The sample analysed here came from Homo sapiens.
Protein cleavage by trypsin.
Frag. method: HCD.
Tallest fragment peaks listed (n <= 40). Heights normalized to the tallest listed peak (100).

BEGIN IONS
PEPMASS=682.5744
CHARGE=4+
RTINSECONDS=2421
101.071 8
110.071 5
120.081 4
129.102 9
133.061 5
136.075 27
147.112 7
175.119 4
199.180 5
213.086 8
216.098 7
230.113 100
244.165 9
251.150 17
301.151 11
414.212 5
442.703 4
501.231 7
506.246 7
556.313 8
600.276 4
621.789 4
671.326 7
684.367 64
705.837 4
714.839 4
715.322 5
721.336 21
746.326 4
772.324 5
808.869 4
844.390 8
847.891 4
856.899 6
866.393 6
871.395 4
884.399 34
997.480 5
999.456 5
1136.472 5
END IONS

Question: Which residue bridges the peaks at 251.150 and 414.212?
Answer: For a gap of 163.062, the match is tyrosine (Y), with residue mass 163.063.

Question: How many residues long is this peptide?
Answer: Its length is 24 residues.

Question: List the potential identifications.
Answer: LHYGEN[Deamidated]GVQKDVSQSSIYSQTEEK 99%

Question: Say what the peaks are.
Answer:
imm(Q)	101.071
imm(H)	110.071
y1-H2O	129.102
imm(Y)	136.075
y1	147.112
b2	251.150
b3	414.212
y7++	442.703
y4	506.246
b5	600.276
b11++	621.789
b12++	671.326
b13-H2O++	705.837
b13++	714.839
y6	721.336
b7	772.324
b16-H2O++	856.899
y7-H2O	866.393
b8	871.395
y7	884.399
y8	997.480
b9	999.456

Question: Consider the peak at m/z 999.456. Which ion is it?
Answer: m/z 999.456 corresponds to b9, i.e. the first 9 residues (LHYGENGVQ), charge 1+.